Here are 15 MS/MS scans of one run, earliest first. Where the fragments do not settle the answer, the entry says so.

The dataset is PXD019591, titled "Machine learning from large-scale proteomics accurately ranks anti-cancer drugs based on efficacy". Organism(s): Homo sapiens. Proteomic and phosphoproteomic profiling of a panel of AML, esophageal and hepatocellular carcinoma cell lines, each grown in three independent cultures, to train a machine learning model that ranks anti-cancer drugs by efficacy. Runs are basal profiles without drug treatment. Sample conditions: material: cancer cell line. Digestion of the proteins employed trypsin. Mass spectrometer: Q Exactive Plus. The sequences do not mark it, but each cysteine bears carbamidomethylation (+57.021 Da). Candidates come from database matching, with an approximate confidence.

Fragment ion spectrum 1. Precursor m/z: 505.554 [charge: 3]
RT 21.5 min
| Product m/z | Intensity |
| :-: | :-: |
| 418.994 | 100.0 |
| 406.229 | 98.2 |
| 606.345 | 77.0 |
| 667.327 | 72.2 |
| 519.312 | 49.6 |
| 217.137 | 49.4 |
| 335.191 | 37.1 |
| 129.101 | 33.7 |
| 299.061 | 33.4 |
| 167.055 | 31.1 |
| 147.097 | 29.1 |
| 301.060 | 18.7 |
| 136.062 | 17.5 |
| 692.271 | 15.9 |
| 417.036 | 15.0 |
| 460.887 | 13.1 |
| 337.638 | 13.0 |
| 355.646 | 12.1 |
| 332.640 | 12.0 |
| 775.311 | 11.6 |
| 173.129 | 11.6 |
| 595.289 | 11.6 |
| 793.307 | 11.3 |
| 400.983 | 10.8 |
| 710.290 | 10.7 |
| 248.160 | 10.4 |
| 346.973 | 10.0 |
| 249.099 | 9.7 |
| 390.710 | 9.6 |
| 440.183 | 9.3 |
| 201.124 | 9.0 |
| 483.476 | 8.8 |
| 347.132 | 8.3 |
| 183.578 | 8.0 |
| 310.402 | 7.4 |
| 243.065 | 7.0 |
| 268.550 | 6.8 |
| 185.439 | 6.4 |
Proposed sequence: SSQHGGS[Phospho]STSLASTK
Chance of being right: 45%
Not ruled out: SSQHGGSS[Phospho]TSLASTK [20%]; S[Phospho]SQHGGSSTSLASTK [20%]; SS[Phospho]QHGGSSTSLASTK [15%]
Same sequence; the site is what is uncertain.
Protein match: Serine/threonine-protein kinase DCLK1 (DCLK1, O15075); Location: 346-360; Organism: Homo sapiens; Precursor neutral mass: 1513.640 Da
Peaks accounted for (first sequence): 129.10 y1-H2O | 248.16 y2 | 335.19 y3 | 355.65 b8-H3PO4^2+ | 406.23 y4 | 519.31 y5 | 606.35 y6 | 710.29 b8-H3PO4

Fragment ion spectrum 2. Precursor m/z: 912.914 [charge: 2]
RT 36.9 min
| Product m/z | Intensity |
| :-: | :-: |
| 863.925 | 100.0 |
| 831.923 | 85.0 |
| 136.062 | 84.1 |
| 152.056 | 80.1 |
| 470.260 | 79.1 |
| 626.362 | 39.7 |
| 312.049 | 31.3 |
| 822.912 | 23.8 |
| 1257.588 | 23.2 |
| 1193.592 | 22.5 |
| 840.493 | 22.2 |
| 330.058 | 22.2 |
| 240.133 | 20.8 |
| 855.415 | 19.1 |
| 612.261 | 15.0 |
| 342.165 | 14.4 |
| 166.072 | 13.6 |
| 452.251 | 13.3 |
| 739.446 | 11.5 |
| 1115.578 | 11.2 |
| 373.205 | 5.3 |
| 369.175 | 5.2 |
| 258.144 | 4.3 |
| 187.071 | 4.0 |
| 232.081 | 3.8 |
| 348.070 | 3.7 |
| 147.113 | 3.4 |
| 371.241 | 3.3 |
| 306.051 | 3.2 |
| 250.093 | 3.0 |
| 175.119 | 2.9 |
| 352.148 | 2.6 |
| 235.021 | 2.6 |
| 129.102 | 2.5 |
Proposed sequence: S[Phospho]LGEQDQM[Oxidation]TLRPPEK
Chance of being right: 99%
Not ruled out: none close
Calculated monoisotopic mass: 1823.8125 Da; Intensity explained: 47%; Protein match: Nestin (NES, P48681); Location: 768-782; Organism: Homo sapiens; Precursor neutral mass: 1823.813 Da; Order taken from the database: S1-D6, Q7-M8, P13-E14
Peaks accounted for: 129.10 y1-H2O | 147.11 y1 | 187.07 internal GE | 240.13 b3-H3PO4 | 258.14 y2-H2O | 369.18 b4-H3PO4 | 371.24 internal TLR | 373.21 y3 | 452.25 y4-H2O | 470.26 y4 | 612.26 b6-H3PO4 | 626.36 y5 | 739.45 y6 | 840.49 y7 | 863.93 prec-H3PO4^2+ | 1115.58 y9 | 1257.59 b11-H3PO4

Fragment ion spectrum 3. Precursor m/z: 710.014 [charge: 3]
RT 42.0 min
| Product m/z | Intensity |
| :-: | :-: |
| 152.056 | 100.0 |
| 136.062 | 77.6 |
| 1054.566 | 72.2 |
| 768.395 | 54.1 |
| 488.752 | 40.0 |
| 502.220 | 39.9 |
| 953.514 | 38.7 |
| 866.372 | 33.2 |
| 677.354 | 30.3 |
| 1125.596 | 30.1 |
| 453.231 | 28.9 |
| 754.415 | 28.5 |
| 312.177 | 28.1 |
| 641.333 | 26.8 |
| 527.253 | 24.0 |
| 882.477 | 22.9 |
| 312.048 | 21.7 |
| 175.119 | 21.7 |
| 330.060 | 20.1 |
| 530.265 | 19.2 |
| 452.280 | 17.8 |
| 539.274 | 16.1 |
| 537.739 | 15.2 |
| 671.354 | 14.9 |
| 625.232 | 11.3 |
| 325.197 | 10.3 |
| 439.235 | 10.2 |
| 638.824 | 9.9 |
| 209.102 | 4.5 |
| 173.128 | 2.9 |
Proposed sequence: RVS[Phospho]SDLQHATAQLSLEHR
Chance of being right: 70%
Not ruled out: RVSS[Phospho]DLQHATAQLSLEHR [30%]
Same sequence; the site is what is uncertain.
Protein match: ETS domain-containing transcription factor ERF (ERF, P50548); Location: 529-546; Organism: Homo sapiens; Precursor neutral mass: 2127.020 Da
Peaks accounted for (first sequence): 175.12 y1 | 209.10 internal HA | 312.18 y2 | 325.20 b3-H3PO4 | 453.23 b8-H3PO4^2+ | 488.75 b9-H3PO4^2+ | 502.22 b8^2+ | 527.25 b5-H3PO4 | 537.74 b9^2+ | 539.27 b10-H3PO4^2+ | 625.23 b5 | 638.82 b12-H3PO4^2+ | 641.33 y5 | 677.35 prec-H3PO4^3+ | 754.42 y6 | 768.40 b7-H3PO4 | 866.37 b7 | 882.48 y7 | 953.51 y8 | 1054.57 y9 | 1125.60 y10

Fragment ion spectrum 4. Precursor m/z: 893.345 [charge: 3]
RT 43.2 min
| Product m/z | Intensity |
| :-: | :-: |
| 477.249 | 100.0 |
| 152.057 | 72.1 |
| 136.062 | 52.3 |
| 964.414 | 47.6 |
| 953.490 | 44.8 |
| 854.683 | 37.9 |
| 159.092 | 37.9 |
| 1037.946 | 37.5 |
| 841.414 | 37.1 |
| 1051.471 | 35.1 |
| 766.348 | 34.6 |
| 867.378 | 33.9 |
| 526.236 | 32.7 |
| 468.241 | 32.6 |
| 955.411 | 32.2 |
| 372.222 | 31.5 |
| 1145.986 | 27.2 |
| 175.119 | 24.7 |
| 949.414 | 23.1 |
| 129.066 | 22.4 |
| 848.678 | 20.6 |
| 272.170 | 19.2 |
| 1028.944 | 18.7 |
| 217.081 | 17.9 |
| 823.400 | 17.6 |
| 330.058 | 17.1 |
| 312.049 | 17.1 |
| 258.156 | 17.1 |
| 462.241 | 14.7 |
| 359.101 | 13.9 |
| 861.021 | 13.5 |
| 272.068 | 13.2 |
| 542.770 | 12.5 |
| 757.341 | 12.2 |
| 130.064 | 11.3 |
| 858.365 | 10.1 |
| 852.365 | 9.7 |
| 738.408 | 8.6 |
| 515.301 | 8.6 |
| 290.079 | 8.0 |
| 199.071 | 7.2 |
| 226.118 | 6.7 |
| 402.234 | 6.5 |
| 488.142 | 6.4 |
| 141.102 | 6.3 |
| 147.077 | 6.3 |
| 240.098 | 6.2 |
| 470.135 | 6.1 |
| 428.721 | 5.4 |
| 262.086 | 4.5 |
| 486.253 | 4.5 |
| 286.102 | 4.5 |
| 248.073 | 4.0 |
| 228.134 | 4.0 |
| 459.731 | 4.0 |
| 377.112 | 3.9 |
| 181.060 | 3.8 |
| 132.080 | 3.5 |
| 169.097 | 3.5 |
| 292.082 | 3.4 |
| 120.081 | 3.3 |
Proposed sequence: ECSEFGHSDTCWMPGQSS[Phospho]PSRR
Chance of being right: 80%
Not ruled out: ECSEFGHSDTCWMPGQS[Phospho]SPSRR [15%]
Same sequence; the site is what is uncertain.
Protein match: Isoform 2 of Protocadherin-1 (PCDH1, Q08174-2); Location: 1123-1144; Organism: Homo sapiens; Precursor neutral mass: 2677.013 Da
Peaks accounted for (first sequence): 120.08 imm(F) | 159.09 imm(W) | 175.12 y1 | 199.07 internal SE-H2O | 217.08 internal SE | 258.16 y4^2+ | 262.09 a2 | 272.07 b2-H2O | 290.08 b2 | 359.10 b3-H2O | 377.11 b3 | 428.72 y8-H3PO4^2+ | 477.25 y9-H3PO4^2+ | 488.14 b4-H2O | 515.30 y4 | 526.24 y9^2+ | 542.77 y10-H3PO4^2+ | 766.35 y13-H3PO4^2+ | 867.38 y15-H3PO4^2+ | 953.49 y9-H3PO4 | 964.41 y17-H3PO4^2+ | 1037.95 y18-H3PO4^2+ | 1051.47 y9 | 1145.99 y20-H3PO4^2+

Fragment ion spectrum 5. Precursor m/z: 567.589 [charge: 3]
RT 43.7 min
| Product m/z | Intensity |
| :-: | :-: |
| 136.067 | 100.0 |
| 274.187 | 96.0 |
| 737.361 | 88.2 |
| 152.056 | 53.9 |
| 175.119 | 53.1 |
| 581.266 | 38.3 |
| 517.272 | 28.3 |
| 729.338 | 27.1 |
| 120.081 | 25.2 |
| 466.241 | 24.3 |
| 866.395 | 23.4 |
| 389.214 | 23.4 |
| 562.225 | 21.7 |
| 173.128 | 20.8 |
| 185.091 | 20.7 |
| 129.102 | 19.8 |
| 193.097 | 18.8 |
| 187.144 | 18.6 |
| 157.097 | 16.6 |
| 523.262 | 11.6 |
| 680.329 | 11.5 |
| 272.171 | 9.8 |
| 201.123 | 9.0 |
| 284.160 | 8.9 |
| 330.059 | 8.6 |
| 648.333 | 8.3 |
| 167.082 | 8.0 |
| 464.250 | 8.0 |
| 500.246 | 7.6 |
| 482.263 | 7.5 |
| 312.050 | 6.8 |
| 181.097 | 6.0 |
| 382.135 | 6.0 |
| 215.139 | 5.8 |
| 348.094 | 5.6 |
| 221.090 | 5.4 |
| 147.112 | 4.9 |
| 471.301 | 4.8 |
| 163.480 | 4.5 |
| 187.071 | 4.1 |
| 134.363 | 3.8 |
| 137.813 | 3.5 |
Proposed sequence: TLS[Phospho]PTPSAEGYQDVR
Chance of being right: 90%
Not ruled out: none close
Calculated monoisotopic mass: 1699.7454 Da; Intensity explained: 54%; Protein match: Actin-binding LIM protein 1 (ABLIM1, O14639); Location: 429-443; Organism: Homo sapiens; Precursor neutral mass: 1699.745 Da; Order taken from the database: T1-L2, P4-A8
Peaks accounted for: 157.10 internal PS-CO | 167.08 internal PS-H2O | 175.12 y1 | 185.09 internal PS | 187.07 internal EG | 187.14 a2 | 193.10 internal GY-CO | 215.14 b2 | 221.09 internal GY | 274.19 y2 | 284.16 b3-H3PO4 | 382.14 b3 | 389.21 y3 | 482.26 b5-H3PO4 | 500.25 y4-NH3 | 517.27 y4 | 562.23 b5-H2O | 680.33 y5 | 737.36 y6 | 866.40 y7

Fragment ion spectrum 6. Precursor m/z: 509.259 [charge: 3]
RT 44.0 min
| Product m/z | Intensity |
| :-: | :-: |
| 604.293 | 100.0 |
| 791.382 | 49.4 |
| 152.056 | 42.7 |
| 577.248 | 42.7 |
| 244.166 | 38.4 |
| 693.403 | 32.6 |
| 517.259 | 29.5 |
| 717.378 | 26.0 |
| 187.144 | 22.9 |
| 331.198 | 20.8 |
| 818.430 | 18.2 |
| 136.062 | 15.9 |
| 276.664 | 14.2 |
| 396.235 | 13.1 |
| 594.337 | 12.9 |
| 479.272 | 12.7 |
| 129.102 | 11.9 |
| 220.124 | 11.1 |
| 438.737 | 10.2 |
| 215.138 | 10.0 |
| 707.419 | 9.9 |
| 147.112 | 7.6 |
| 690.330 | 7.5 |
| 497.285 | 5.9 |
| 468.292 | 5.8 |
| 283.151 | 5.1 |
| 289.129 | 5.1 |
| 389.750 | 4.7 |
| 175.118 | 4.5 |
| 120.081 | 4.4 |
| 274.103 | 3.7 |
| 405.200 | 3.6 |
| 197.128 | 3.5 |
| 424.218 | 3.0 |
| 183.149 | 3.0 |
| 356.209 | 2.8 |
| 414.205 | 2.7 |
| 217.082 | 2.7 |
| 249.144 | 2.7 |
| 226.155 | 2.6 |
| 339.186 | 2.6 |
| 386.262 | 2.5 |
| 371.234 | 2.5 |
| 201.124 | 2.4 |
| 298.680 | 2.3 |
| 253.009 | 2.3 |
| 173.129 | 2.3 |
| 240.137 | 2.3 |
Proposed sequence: RGS[Phospho]LTLTISGESPK
Chance of being right: 98%
Not ruled out: none close
Calculated monoisotopic mass: 1524.7549 Da; Intensity explained: 68%; Protein match: Protein FAM83H (FAM83H, Q6ZRV2); Location: 934-947; Organism: Homo sapiens; Precursor neutral mass: 1524.755 Da; Order taken from the database: R1-L6, G10-E11
Peaks accounted for: 129.10 y1-H2O | 147.11 y1 | 173.13 internal IS-CO | 187.14 internal LT-CO | 197.13 internal LT-H2O | 201.12 internal IS | 215.14 internal LT | 217.08 internal ES | 226.16 y2-H2O | 244.17 y2 | 249.14 b5-H3PO4^2+ | 274.10 internal SGE | 283.15 b3-H3PO4 | 289.13 b5-H2O^2+ | 331.20 y3 | 356.21 b7-H3PO4^2+ | 396.24 b4-H3PO4 | 405.20 b7^2+ | 497.29 b5-H3PO4 | 517.26 y5 | 577.25 b5-H2O | 604.29 y6 | 690.33 b13^2+ | 717.38 y7 | 791.38 b7-H2O | 818.43 y8

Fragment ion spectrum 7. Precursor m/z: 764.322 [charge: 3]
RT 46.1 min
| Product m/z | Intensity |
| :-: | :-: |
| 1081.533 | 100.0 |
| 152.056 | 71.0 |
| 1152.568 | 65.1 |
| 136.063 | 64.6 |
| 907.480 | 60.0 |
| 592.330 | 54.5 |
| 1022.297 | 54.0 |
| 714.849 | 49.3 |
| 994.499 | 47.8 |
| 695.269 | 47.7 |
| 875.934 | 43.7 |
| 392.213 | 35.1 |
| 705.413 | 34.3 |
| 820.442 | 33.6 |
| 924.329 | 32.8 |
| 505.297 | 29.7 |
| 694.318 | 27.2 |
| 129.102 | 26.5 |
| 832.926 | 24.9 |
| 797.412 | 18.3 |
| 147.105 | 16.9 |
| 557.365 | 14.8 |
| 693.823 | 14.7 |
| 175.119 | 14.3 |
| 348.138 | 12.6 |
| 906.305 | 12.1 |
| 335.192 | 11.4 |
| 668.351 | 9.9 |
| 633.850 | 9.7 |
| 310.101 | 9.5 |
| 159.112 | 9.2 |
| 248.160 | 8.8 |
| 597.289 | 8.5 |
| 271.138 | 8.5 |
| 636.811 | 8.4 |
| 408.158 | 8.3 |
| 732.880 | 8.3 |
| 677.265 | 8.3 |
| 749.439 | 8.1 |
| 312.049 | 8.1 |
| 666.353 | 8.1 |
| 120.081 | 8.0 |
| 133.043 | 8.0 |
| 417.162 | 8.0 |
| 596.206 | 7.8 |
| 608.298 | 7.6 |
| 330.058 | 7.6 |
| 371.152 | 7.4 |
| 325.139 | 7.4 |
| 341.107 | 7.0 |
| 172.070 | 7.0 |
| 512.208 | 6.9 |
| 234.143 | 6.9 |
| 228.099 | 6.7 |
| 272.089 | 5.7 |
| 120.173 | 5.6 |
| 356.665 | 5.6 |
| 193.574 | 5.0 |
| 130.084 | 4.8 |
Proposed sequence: KGSS[Phospho]S[Phospho]SVCSVASSSDISLGSTK
Chance of being right: 20%
Not ruled out: KGS[Phospho]S[Phospho]SSVCSVASSSDISLGSTK [15%]; KGS[Phospho]SS[Phospho]SVCSVASSSDISLGSTK [15%]; KGSS[Phospho]SS[Phospho]VCSVASSSDISLGSTK [15%]; other [35%]
Same sequence; the site is what is uncertain.
Precursor neutral mass: 2289.944 Da
Peaks accounted for (first sequence): 129.10 y1-H2O | 130.08 y1-NH3 | 133.04 imm(C(cam)) | 248.16 y2 | 335.19 y3 | 348.14 b7-H3PO4^2+ | 392.21 y4 | 505.30 y5 | 592.33 y6 | 596.21 b6-H3PO4 | 695.27 b7-H3PO4 | 705.41 y7 | 820.44 y8 | 907.48 y9 | 994.50 y10 | 1022.30 b9-H2O | 1081.53 y11 | 1152.57 y12

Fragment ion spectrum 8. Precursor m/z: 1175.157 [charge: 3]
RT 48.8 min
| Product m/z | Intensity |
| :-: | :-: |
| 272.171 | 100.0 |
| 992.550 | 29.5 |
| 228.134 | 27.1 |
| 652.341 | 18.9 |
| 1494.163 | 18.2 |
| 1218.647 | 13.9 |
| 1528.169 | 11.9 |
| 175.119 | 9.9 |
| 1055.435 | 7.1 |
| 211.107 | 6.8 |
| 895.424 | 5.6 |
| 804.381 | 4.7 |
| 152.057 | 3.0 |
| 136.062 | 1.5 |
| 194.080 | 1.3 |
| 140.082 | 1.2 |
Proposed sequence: VQIPVSRPDPEPVS[Phospho]DNEEDS[Phospho]YDEEIHDPR
Chance of being right: 40%
Not ruled out: VQIPVSRPDPEPVSDNEEDS[Phospho]Y[Phospho]DEEIHDPR [10%]; VQIPVSRPDPEPVS[Phospho]DNEEDSY[Phospho]DEEIHDPR [10%]; other [40%]
Same sequence; the site is what is uncertain.
Precursor neutral mass: 3522.449 Da
Peaks accounted for (first sequence): 175.12 y1 | 211.11 b2-NH3 | 228.13 b2 | 272.17 y2 | 652.34 internal PVSRPD | 895.42 y7 | 992.55 b9 | 1218.65 b11

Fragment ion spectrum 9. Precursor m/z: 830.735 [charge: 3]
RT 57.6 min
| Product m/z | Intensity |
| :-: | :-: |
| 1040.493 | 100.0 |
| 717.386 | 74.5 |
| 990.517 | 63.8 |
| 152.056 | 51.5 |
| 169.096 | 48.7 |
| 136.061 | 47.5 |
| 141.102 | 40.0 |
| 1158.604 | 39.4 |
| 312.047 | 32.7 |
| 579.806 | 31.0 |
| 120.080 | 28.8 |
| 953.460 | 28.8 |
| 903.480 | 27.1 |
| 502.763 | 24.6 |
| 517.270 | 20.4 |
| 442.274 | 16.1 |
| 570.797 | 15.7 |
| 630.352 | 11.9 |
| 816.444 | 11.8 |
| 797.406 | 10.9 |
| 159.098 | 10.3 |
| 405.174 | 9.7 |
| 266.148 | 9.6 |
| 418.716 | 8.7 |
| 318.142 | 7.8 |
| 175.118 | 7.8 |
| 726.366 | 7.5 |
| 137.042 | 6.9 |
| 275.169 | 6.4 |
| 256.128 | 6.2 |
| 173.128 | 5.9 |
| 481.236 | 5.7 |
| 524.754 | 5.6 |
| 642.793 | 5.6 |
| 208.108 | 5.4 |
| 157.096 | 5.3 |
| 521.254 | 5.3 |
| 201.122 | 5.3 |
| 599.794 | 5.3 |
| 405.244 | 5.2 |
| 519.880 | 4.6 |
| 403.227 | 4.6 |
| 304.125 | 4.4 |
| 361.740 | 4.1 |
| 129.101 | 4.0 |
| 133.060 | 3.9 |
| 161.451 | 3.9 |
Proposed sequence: APPPLSFSSS[Phospho]PPSPASSVSLNQGAK
Chance of being right: 50%
Not ruled out: APPPLSFSSSPPS[Phospho]PASSVSLNQGAK [20%]; APPPLSFSS[Phospho]SPPSPASSVSLNQGAK [10%]; APPPLS[Phospho]FSSSPPSPASSVSLNQGAK [10%]
Same sequence; the site is what is uncertain.
Protein match: Sickle tail protein homolog (KIAA1217, Q5T5P2); Location: 1887-1911; Organism: Homo sapiens; Precursor neutral mass: 2489.183 Da
Peaks accounted for (first sequence): 120.08 imm(F) | 129.10 y1-H2O | 141.10 a2 | 169.10 b2 | 201.12 y2-NH3 | 256.13 internal SPA | 266.15 b3 | 275.17 y3 | 403.23 y4 | 405.24 internal PPPL | 517.27 y5 | 570.80 y12-H2O^2+ | 579.81 y12^2+ | 630.35 y6 | 717.39 y7 | 797.41 b8 | 816.44 y8 | 903.48 y9 | 953.46 b10-H3PO4 | 990.52 y10 | 1158.60 y12

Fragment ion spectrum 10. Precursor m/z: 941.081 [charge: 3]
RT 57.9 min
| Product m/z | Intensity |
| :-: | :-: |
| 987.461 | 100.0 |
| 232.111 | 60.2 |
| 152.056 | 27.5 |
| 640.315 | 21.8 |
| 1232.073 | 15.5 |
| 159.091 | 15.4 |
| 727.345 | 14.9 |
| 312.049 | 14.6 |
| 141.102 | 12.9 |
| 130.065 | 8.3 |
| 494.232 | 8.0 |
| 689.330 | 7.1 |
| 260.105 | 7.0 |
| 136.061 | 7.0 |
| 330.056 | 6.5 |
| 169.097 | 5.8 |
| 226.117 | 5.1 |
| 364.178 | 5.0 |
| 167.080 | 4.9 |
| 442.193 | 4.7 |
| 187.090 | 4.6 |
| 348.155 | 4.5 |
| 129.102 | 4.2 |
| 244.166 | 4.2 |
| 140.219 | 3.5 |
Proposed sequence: CVPASGELS[Phospho]PELQEWAPYSPGHSSR
Chance of being right: 50%
Not ruled out: CVPAS[Phospho]GELSPELQEWAPYSPGHSSR [10%]; other [40%]
Same sequence; the site is what is uncertain.
Precursor neutral mass: 2820.221 Da
Peaks accounted for (first sequence): 141.10 internal PA-CO | 159.09 imm(W) | 169.10 internal PA | 232.11 a2 | 260.11 b2 | 348.16 internal PYS | 364.18 y7^2+ | 442.19 internal PASGE | 494.23 y9^2+ | 640.32 y6 | 727.35 y7 | 987.46 y9

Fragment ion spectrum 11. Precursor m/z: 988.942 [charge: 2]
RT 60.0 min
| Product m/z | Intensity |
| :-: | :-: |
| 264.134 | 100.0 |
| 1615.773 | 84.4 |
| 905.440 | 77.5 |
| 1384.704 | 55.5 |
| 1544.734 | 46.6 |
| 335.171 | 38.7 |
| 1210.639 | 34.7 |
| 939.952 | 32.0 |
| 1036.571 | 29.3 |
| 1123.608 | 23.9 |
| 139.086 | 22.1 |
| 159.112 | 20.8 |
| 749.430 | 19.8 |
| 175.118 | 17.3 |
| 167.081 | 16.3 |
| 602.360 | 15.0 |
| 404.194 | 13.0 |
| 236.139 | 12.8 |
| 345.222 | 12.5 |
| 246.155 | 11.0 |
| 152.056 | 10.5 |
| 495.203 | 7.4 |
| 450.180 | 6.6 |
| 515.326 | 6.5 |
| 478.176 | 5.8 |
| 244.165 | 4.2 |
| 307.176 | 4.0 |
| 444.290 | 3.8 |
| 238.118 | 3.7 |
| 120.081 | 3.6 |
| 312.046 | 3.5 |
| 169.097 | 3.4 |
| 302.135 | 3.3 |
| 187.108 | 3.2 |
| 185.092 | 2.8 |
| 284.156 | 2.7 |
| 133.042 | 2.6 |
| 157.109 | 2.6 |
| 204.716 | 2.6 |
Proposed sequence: S[Phospho]PPACSSSSSSLFSAVVAR
Chance of being right: 99%
Not ruled out: none close
Calculated monoisotopic mass: 1975.8711 Da; Intensity explained: 84%; Protein match: ETS domain-containing transcription factor ERF (ERF, P50548); Location: 161-179; Organism: Homo sapiens; Precursor neutral mass: 1975.869 Da; Order taken from the database: S10-L12
Peaks accounted for: 120.08 imm(F) | 133.04 imm(C(cam)) | 157.11 y1-H2O | 167.08 b2-H3PO4 | 169.10 internal PA | 175.12 y1 | 246.16 y2 | 264.13 b3-H3PO4 | 335.17 b4-H3PO4 | 345.22 y3 | 444.29 y4 | 495.20 b5-H3PO4 | 515.33 y5 | 602.36 y6 | 749.43 y7 | 905.44 y18^2+ | 939.95 prec-H3PO4^2+ | 1036.57 y10 | 1123.61 y11 | 1210.64 y12 | 1384.70 y14 | 1544.73 y15 | 1615.77 y16

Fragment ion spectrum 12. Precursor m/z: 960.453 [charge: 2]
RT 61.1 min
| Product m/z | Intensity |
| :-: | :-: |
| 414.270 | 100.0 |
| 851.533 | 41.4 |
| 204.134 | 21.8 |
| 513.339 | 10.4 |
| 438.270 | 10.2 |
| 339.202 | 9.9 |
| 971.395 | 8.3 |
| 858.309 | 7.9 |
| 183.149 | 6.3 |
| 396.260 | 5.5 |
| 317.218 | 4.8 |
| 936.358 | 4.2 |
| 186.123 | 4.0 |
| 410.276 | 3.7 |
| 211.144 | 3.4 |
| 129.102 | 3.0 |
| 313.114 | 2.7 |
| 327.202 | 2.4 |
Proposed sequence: ATNES[Phospho]EDEIPQLVPIGK
Chance of being right: 70%
Not ruled out: AT[Phospho]NESEDEIPQLVPIGK [20%]
Same sequence; the site is what is uncertain.
Protein match: Ribosomal L1 domain-containing protein 1 (RSL1D1, O76021); Location: 357-373; Organism: Homo sapiens; Precursor neutral mass: 1918.891 Da
Peaks accounted for (first sequence): 129.10 y1-H2O | 183.15 internal IP-CO | 186.12 y2-H2O | 204.13 y2 | 211.14 internal IP | 317.22 y3 | 339.20 internal IPQ | 396.26 y4-H2O | 414.27 y4 | 438.27 internal PQLV | 513.34 y5 | 851.53 y8 | 858.31 b8-H3PO4 | 971.40 b9-H3PO4

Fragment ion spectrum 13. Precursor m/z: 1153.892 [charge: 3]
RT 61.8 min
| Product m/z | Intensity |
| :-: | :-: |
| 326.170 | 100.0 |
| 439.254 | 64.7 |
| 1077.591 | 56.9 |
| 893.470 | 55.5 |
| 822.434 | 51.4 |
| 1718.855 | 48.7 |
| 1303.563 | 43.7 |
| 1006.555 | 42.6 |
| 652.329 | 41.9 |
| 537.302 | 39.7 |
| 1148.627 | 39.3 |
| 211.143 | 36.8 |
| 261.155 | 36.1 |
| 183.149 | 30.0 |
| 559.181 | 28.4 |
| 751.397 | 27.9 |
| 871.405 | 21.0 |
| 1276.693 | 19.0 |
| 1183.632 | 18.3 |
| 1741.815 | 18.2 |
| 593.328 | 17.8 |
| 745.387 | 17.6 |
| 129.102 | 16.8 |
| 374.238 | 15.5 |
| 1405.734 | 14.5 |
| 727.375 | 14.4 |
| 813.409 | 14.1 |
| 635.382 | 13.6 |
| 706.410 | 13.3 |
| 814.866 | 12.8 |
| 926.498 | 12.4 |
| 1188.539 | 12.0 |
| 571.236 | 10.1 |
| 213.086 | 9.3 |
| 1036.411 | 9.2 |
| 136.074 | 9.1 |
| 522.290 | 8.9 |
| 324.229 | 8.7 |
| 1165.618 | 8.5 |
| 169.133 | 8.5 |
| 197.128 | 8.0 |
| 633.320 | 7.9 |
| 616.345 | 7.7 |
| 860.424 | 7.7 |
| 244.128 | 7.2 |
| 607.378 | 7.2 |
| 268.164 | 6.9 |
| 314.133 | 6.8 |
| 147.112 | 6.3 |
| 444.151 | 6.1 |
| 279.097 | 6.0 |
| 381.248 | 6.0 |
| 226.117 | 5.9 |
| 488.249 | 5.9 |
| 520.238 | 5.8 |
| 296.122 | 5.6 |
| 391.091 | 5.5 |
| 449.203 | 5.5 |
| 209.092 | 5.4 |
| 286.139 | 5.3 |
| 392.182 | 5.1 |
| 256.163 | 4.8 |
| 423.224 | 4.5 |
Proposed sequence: QPLPTAAGEEMT[Phospho]PPAGLAEELPPQPQLQQQGR
Chance of being right: 35%
Not ruled out: FIPPNYHTPPYLTAEPEVT[Phospho]YHRLRPQDK [15%]; QPLPT[Phospho]AAGEEMTPPAGLAEELPPQPQLQQQGR [10%]; other [40%]
Precursor neutral mass: 3458.654 Da
Peaks accounted for (first sequence): 209.09 b2-NH3 | 226.12 b2 | 488.25 y4 | 537.30 b5 | 751.40 y13-NH3^2+ | 1276.69 y11 | 1718.86 y15 | 1741.82 b17

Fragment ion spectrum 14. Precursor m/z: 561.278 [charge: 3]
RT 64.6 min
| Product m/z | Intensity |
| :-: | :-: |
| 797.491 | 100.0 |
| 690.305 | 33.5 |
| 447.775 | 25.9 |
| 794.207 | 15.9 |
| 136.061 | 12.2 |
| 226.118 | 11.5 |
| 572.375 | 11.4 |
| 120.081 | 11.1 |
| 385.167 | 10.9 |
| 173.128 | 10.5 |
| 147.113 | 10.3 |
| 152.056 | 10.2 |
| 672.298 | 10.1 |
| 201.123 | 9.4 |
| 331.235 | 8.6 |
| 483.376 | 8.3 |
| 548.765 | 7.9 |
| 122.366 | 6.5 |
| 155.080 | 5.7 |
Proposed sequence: SLS[Phospho]DFTGPPQLQALK
Chance of being right: 65%
Not ruled out: SLSDFT[Phospho]GPPQLQALK [20%]; S[Phospho]LSDFTGPPQLQALK [15%]
Same sequence; the site is what is uncertain.
Protein match: Supervillin (SVIL, O95425); Location: 547-561; Organism: Homo sapiens; Precursor neutral mass: 1680.812 Da
Peaks accounted for (first sequence): 120.08 imm(F) | 147.11 y1 | 155.08 internal GP | 173.13 a2 | 201.12 b2 | 226.12 internal PQ | 331.24 y3 | 385.17 b4-H3PO4 | 447.78 y8^2+ | 572.38 y5 | 690.31 b7-H3PO4 | 797.49 y7

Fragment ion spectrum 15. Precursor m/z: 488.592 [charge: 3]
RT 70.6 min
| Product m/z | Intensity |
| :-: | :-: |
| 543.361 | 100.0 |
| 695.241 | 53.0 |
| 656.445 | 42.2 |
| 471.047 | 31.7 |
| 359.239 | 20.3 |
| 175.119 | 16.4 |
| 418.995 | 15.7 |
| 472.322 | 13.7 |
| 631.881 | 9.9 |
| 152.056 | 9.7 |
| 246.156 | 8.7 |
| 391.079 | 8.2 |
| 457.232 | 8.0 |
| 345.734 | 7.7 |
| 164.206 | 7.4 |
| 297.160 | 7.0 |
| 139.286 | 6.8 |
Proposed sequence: T[Phospho]PSSQNLLALLAR
Chance of being right: 60%
Not ruled out: TPS[Phospho]SQNLLALLAR [20%]; TPSS[Phospho]QNLLALLAR [15%]
Same sequence; the site is what is uncertain.
Protein match: Serine/threonine-protein kinase ULK1 (ULK1, O75385); Location: 636-648; Organism: Homo sapiens; Precursor neutral mass: 1462.754 Da
Peaks accounted for (first sequence): 175.12 y1 | 246.16 y2 | 359.24 y3 | 472.32 y4 | 543.36 y5 | 656.45 y6 | 695.24 b6